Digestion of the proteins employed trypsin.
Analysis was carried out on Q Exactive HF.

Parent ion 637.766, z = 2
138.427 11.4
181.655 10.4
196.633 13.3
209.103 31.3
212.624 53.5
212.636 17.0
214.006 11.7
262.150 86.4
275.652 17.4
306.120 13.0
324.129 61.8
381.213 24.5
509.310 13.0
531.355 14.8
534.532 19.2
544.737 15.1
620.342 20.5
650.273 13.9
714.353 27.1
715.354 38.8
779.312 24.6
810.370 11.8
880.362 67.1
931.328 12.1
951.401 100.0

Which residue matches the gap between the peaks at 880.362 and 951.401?
Observed 71.039, residue mass 71.037, matched to alanine (A).

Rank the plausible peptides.
- DAHATEESGDSR, probability 99%

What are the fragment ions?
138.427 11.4 ?
181.655 10.4 ?
196.633 13.3 ?
209.103 31.3 int(AH)
212.624 53.5 ?
212.636 17.0 ?
214.006 11.7 ?
262.150 86.4 y2
275.652 17.4 ?
306.120 13.0 b3-H2O
324.129 61.8 b3
381.213 24.5 ?
509.310 13.0 ?
531.355 14.8 ?
534.532 19.2 ?
544.737 15.1 y10²⁺
620.342 20.5 ?
650.273 13.9 y6
714.353 27.1 ?
715.354 38.8 ?
779.312 24.6 y7
810.370 11.8 ?
880.362 67.1 y8
931.328 12.1 ?
951.401 100.0 y9

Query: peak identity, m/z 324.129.
The m/z 324.129 peak is b3, meaning the first 3 residues (DAH), charge 1+.

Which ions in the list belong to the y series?
y2, y6, y7, y8, y9 and y10.

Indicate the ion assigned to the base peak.
m/z: 951.401 | Ion: y9 | Description: the last 9 residues (ATEESGDSR), charge 1+